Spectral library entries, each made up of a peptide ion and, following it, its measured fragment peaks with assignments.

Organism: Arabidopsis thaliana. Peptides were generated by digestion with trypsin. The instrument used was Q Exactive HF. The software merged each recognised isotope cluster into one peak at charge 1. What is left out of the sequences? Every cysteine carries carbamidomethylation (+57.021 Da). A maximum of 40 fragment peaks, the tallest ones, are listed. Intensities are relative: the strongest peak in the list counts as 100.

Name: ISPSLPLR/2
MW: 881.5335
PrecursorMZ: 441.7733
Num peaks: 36
69.0704 1
70.0658 21 immonium P
72.0814 8
74.0607 1
84.0449 1
84.0813 3
86.0970 45 immonium L/I
101.0714 1
110.0715 2
120.0811 5
129.1026 3
136.0758 4
145.0977 1
147.1131 2
157.0973 5 int(SP-CO)
157.1336 2
167.0813 3 int(SP-H2O)
173.0927 1
173.1285 17 a2
175.1191 5 y1
185.0922 9 int(SP)
185.1646 3
199.1803 1
201.1233 17 b2
213.1598 1
280.1660 4 b3-H2O
298.1772 2 b3
346.6982 1
368.2322 1 y3-NH3
385.2585 14 y3
475.2629 1
498.3401 8 y4
583.3448 1
585.3715 18 y5
682.4244 100 y6
769.4567 2 y7
Confidence: 99%